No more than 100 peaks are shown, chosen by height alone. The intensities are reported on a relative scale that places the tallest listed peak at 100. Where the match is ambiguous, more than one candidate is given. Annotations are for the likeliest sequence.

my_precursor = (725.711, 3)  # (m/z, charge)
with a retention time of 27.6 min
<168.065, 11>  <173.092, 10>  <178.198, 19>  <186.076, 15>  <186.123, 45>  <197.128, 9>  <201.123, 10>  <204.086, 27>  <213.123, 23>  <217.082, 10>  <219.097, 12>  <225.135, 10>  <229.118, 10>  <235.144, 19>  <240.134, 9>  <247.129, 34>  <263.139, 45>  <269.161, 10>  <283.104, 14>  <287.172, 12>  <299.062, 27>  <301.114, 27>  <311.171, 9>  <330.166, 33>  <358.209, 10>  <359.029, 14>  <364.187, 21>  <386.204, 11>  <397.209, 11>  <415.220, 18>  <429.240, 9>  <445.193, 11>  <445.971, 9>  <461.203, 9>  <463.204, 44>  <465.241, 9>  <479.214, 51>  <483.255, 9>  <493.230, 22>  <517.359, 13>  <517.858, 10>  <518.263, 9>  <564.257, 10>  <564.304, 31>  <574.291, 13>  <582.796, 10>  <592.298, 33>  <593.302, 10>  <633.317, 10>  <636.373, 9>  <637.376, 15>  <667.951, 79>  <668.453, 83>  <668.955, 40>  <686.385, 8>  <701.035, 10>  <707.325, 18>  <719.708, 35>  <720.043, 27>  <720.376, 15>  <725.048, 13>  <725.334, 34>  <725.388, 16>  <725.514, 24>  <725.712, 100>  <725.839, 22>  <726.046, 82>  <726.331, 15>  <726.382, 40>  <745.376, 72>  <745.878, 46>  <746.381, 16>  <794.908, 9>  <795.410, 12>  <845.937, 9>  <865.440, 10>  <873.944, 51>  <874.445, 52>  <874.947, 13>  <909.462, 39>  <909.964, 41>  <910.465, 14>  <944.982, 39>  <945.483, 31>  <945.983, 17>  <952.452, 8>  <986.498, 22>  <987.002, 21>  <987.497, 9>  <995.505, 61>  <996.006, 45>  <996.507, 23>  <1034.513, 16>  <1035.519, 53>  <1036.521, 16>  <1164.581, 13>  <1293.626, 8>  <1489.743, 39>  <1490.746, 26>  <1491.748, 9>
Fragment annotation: 564.257 [y5+] | 1164.581 [y11+] | 582.796 [y11++] | 1293.626 [y12+ +E] | 1489.743 [y14+ +PV] | 745.376 [y14++] | 794.908 [y15++ +V] | 873.944 [y17++ +GT] | 909.462 [y18++ +A] | 944.982 [y19++ +A] | 995.505 [y20++ +T] | 186.123 [b2+ +GK] | 287.172 [b3+ +T] | 358.209 [b4+ +A] | 686.385 [b8+] | 986.498 [y20-H2O++] | 269.161 [b3-H2O+] | 719.708 [prec-H2O+++] | 725.712 [prec+++] | 720.043 [prec-H2O+++ 13C] | 720.376 [prec-H2O+++ 13C2] | 726.046 [prec+++ 13C] | 726.382 [prec+++ 13C2] | 745.878 [y14++ 13C] | 746.381 [y14++ 13C2] | 795.410 [y15++ 13C] | 874.445 [y17++ 13C] | 874.947 [y17++ 13C2] | 909.964 [y18++ 13C] | 910.465 [y18++ 13C2] | 945.483 [y19++ 13C] | 945.983 [y19++ 13C2] | 987.002 [y20-H2O++ 13C] | 987.497 [y20-H2O++ 13C2] | 996.006 [y20++ 13C] | 996.507 [y20++ 13C2] | 1490.746 [y14+ 13C] | 1491.748 [y14+ 13C2]
Top candidate: GKTAAGTVPVEGTGEKKHGFFG
Assignment confidence: 0.99
Bonds covered: 9 of 21
Measured neutral mass: 2174.111 Da

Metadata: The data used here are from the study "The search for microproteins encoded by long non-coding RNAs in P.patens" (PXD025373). Organism: Physcomitrium patens. Sample conditions: material: gametophore; extract: endogenous peptides. No protease was used to prepare these peptides. The fragmentation method was HCD, and the measurements were made on Q Exactive HF.